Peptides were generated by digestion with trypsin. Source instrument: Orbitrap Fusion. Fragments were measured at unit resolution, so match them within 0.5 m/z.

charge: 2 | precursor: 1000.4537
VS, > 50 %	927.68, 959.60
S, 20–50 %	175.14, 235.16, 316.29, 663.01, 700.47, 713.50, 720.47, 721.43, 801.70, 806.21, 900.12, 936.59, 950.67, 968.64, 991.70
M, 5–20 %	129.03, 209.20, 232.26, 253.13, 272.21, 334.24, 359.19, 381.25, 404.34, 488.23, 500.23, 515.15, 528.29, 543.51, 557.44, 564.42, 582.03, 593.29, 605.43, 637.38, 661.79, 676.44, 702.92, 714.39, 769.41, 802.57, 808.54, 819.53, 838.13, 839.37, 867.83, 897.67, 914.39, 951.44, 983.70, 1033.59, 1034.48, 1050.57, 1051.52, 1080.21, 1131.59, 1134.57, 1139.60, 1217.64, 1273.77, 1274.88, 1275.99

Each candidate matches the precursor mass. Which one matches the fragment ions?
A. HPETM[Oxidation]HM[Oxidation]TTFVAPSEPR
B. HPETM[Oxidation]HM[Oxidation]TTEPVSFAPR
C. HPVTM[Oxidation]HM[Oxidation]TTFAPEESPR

Answer: C
Number of matched b and y ions: 4 for A, 5 for B and 10 for C.

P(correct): 99%
Peak annotations:
* 175.14 = y_1+
* 272.21 = y_2+
* 359.19 = y_3+
* 488.23 = y_4+
* 1033.59 = y_9+
* 1134.57 = y_10+
* 235.16 = b_2+
* 334.24 = b_3+
* 914.39 = y_8-H2O+
* 316.29 = b_3-H2O+
* 564.42 = b_5-H2O+
* 1050.57 = b_9-H2O+
* 991.70 = precursor-H2O++
* 1034.48 = y_9+ M+1
* 1051.52 = b_9-H2O+ M+1